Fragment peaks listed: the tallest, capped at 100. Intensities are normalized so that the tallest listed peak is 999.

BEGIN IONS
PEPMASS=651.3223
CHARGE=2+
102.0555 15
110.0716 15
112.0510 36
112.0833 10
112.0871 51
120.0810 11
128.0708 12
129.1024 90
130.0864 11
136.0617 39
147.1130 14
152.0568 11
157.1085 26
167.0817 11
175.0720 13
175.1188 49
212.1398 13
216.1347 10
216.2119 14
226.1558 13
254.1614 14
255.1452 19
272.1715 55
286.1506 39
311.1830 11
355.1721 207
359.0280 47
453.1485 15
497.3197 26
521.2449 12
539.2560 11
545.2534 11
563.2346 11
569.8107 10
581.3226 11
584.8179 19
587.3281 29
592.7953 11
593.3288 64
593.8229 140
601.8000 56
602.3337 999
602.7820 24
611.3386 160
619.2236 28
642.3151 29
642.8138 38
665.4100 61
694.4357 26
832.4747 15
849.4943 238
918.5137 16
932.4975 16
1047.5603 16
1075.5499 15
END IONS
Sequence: no peptide assigned
Observed mass: 1300.630 Da

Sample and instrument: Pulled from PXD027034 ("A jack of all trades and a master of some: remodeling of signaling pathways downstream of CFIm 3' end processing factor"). The material is from Homo sapiens. Conditions of this sample: material: cultured cells (cell line). Instrument | Q Exactive HF.